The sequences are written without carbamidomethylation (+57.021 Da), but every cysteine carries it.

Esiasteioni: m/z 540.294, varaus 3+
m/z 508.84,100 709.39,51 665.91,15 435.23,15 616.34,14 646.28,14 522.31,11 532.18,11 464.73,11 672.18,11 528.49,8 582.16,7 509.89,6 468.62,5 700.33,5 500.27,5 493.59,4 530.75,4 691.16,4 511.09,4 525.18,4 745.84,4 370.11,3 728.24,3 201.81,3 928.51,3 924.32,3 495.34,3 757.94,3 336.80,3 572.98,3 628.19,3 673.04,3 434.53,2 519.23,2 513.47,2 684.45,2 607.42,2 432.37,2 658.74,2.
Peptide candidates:
1) SNSVSTDKKPSIVEK (prob. 99%)
Chemical formula: C68H119N19O26; Calculated monoisotopic mass: 1617.8574 Da; Intensity explained: 35%; Bond coverage: 5 of 14; Protein: DNA translocase FtsK (C8U37_10727, A0A2T5ILK2); Order not shown by the fragments: S1-N2, S5-T6, K8-K15
Assignments: {"928.51": "y8+", "464.73": "y8++", "522.31": "y9++", "616.34": "y11++", "665.91": "y12++", "709.39": "y13++", "201.81": "b2+", "691.16": "b7+", "370.11": "b4-H2O+", "672.18": "y6+ or b13++"}

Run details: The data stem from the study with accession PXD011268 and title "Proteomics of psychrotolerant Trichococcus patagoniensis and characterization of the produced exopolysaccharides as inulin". Sample species: Trichococcus patagoniensis. Recorded for this sample: strain: DSM 18806T; material: cells; treatment: growth at 30 °C; extract: French press lysate, in-gel tryptic digest; fraction: gel slice a. Cleavage enzyme: trypsin. Acquired on LTQ Orbitrap with CID. Fragment masses are of low resolution, good to about 0.5 m/z.